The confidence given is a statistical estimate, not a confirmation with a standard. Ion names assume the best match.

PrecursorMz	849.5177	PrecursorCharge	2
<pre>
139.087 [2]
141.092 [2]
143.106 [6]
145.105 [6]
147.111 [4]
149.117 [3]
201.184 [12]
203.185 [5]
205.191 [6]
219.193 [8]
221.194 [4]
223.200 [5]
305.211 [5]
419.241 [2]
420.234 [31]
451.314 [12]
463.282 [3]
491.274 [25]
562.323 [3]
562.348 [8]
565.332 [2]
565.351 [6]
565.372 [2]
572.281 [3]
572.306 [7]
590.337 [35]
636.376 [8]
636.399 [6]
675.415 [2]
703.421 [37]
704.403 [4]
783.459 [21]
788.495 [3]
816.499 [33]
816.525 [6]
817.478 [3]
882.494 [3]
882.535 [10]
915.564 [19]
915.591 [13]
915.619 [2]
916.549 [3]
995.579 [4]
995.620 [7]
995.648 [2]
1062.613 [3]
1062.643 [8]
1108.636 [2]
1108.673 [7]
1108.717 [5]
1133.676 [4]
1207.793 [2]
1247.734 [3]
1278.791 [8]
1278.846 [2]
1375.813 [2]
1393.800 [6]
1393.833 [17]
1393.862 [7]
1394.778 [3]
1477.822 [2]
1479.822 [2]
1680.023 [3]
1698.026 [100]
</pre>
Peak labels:
451.314 y1+
565.351 y2+
636.399 y3+
783.459 y4+
882.535 y5+
995.620 y6+
1108.717 y7+
1207.793 y8+
1278.791 y9+
420.234 b1+
491.274 b2+
590.337 b3+
703.421 b4+
816.525 b5+
915.591 b6+
1062.643 b7+
1133.676 b8+
1247.734 b9+
463.282 a2+
562.348 a3+
1698.026 parent+
305.211 intact tag
Putative peptide: (itraq8)-DAVLLVFANK(itraq8) - 99%
Molecular formula: C65[13C]14H132N18[15N]2O20
Theoretical neutral mass: 1697.0337 Da
Error: -7.6 ppm
Matched intensity: 61%
Backbone bonds with an ion: 9 of 9
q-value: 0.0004
Order taken from the database: none

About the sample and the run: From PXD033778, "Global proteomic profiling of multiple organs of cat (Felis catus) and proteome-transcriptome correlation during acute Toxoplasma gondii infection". Sample species: Felis catus. For digestion, trypsin was used. The mass spectrometer used for acquisition was TripleTOF 5600.